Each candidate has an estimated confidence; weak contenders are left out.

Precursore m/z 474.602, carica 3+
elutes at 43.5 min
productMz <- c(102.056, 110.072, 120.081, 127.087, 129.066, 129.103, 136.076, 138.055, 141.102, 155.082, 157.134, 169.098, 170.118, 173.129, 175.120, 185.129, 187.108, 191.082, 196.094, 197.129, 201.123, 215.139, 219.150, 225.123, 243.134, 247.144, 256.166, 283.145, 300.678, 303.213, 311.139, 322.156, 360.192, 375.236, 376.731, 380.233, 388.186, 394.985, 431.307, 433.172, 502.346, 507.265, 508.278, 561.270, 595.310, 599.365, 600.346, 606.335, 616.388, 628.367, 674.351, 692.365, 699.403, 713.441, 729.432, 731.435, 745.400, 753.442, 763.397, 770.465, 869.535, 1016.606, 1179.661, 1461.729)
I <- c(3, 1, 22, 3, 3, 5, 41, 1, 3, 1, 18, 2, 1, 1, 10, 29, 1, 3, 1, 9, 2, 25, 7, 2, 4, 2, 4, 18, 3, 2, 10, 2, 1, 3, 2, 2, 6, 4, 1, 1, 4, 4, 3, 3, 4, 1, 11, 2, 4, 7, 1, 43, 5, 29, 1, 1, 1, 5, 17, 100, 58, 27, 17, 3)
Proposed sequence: EIYFVGPNAKKR
Reliability: 99%
Monoisotopic mass: 1420.7827 Da | Explained intensity: 66% | Cleavages seen: 10 of 11 | Residues the ladder does not order: E1-I2
Annotation: y1 175.120, y2 303.213, y3 431.307, y4 502.346, y5 616.388, y6 713.441, y7 770.465, y8 869.535, y9 1016.606, y10 1179.661, b2 243.134, y5-NH3 599.365, y7-NH3 753.442, b2-H2O 225.123, b3-H2O 388.186, a1 102.056, a2 215.139, int GP-CO 127.087, int GP 155.082, int FV-CO 219.150, int FV 247.144, int YF-CO 283.145, int YF 311.139, immonium F 120.081, immonium Y 136.076

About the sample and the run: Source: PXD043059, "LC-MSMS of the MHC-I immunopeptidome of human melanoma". This one is from Homo sapiens. Measurement was carried out with no protease digestion. Acquisition was done on orbitrap.